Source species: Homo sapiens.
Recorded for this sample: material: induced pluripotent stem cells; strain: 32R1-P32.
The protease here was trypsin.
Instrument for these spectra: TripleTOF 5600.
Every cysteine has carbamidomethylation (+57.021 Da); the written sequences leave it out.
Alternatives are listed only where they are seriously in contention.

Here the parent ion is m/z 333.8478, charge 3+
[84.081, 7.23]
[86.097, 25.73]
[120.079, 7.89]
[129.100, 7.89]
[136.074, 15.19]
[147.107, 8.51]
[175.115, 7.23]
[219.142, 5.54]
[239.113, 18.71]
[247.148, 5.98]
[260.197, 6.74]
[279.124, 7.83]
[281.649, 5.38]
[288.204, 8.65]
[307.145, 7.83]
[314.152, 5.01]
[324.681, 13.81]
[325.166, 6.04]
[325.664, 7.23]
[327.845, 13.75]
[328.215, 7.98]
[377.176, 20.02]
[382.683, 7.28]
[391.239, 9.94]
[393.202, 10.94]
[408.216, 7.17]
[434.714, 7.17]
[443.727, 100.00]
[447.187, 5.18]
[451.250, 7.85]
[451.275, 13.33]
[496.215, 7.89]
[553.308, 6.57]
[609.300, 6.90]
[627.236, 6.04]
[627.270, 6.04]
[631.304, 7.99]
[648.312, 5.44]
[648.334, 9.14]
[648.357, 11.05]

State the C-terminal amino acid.
Lysine [K].

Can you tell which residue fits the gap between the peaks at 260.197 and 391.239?
They sit 131.042 apart, and that matches methionine (M) (residue mass 131.040).

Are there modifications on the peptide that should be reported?
Nope.

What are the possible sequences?
- ITHQEMIK (confidence 99%)

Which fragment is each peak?
Imm-K-17 84.08
Imm-L/I 86.10
internal TH 239.11
y2 260.20
precursor-18^3 327.85
y3 391.24
y6^2 393.20
y7^2 443.73
internal THQE 496.22
b5 609.30
y5-17 631.30
y5 648.33